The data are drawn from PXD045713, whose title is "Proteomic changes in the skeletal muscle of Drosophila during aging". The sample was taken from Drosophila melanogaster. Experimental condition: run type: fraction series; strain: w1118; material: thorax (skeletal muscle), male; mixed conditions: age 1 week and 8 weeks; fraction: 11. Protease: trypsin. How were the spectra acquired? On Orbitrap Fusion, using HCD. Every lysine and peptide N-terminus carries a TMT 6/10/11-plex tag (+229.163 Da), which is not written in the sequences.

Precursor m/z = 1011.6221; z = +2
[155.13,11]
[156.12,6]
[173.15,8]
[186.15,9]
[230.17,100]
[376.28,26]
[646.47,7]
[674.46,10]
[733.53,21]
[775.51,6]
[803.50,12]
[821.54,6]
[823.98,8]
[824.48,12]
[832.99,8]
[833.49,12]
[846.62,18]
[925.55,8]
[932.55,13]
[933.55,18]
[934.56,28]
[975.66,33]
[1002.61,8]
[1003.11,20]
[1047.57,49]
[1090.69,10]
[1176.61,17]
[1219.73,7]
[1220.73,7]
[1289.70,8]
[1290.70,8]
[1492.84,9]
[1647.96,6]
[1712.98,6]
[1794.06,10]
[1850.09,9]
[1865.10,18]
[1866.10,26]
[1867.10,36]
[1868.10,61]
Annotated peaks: y1 = 376.28, y2 = 733.53, y3 = 846.62, y4 = 975.66, y5 = 1090.69, y6 = 1219.73, b2 = 674.46, b3 = 803.50, b4 = 932.55, b5 = 1047.57, b6 = 1176.61, b7 = 1289.70, b8++ = 823.98, a2 = 646.47, a3 = 775.51, precursor-H2O++ = 1002.61, intact tag = 230.17, b8++ isotope = 824.48, y6 isotope = 1220.73, b7 isotope = 1290.70
Possible sequences:
- SKEEDELKK [0.90]
PTMs: only the fixed ones
Theoretical neutral mass: 2021.2180 Da
Mass error: +5.8 ppm
Explained intensity: 55%
Cleavages seen: 7 of 8
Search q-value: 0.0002
Order not shown by the fragments: S1-K2